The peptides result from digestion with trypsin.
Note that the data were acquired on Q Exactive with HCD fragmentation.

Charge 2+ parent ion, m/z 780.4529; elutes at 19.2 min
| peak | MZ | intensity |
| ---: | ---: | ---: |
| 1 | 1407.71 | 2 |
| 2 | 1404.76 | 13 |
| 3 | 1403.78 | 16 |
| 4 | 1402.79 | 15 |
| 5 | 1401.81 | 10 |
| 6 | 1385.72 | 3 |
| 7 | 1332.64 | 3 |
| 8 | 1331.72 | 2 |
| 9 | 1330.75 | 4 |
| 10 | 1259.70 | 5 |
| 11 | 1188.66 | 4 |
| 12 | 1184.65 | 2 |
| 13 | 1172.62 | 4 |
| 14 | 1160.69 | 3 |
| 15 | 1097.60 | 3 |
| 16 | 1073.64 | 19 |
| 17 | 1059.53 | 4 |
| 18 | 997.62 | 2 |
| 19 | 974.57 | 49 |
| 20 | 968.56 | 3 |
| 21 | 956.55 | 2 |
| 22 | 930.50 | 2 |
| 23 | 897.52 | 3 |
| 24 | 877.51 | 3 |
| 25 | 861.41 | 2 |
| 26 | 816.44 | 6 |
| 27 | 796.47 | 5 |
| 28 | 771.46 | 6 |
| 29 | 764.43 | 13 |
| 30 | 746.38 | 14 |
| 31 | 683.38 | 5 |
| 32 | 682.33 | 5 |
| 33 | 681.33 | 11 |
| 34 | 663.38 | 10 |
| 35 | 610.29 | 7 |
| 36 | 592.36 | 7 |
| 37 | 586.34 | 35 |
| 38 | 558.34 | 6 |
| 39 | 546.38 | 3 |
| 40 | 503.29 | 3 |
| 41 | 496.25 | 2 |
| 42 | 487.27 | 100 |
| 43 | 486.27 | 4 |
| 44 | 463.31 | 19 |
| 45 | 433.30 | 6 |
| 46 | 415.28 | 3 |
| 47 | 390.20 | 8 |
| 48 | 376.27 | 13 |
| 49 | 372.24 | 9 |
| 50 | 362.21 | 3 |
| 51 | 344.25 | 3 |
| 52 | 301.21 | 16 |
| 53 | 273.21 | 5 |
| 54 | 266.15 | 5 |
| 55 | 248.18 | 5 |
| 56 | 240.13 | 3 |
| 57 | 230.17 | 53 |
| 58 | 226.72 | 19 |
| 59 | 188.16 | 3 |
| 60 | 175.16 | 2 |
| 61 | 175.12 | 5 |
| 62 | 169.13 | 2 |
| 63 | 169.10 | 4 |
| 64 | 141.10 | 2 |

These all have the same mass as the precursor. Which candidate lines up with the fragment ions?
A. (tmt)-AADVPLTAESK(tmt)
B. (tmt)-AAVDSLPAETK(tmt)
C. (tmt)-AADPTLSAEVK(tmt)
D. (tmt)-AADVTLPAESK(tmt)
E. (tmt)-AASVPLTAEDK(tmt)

Choose A, (tmt)-AADVPLTAESK(tmt). Counting the matched b and y ions gives 18 for A, 8 for B, 9 for C, 16 for D and 7 for E.

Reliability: 0.99
Fragment assignments: 230.17 cleaved tag, 273.21 a1, 301.21 b1, 344.25 a2, 372.24 b2, 376.27 y1, 463.31 y2, 487.27 b3, 558.34 a4, 586.34 b4, 663.38 y4, 683.38 b5, 764.43 y5, 771.46 prec-H2O++, 796.47 b6, 877.51 y6, 897.52 b7, 956.55 y7-H2O, 968.56 b8, 974.57 y7, 1073.64 y8, 1097.60 b9, 1188.66 y9, 1259.70 y10